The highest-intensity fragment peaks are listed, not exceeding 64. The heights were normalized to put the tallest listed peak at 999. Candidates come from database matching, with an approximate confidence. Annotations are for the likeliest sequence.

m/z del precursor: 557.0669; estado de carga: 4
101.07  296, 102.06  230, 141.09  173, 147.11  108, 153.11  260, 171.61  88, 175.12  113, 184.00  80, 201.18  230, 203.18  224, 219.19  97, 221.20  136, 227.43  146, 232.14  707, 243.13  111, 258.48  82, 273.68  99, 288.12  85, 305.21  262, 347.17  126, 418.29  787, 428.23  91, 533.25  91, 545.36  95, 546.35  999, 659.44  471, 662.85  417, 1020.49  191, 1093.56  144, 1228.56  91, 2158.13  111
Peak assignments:
101.07,Q immonium
102.06,E immonium
175.12,y1
232.14,y2
243.13,int. LE
305.21,intact tag
347.17,y3
418.29,b1
533.25,y4
546.35,b2
659.44,b3
662.85,y8²⁺
1093.56,int. PFDK[iTRAQ8plex]WD
Interpretation: [iTRAQ8plex]-LQLLEPFDK[iTRAQ8plex]WDGR (confidence 99%)
Modified residues: an iTRAQ 8-plex tag on the N-terminus and an iTRAQ 8-plex tag on K9 | Calculated mass: 2224.2466 Da | Precursor mass error: -3.6 ppm | Backbone bonds with an ion: 8 of 12 | Order not shown by the fragments: L4-E5, P6-K9

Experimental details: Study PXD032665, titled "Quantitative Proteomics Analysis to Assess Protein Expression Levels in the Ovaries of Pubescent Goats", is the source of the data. Biological source: Capra hircus. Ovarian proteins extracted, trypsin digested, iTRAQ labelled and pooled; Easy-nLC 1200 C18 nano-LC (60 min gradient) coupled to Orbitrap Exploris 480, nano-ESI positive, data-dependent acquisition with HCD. The sample: strain: Anhui white goat; material: ovary; itraq mix: prepubertal and pubertal ovaries. Proteins were subjected to digestion with trypsin.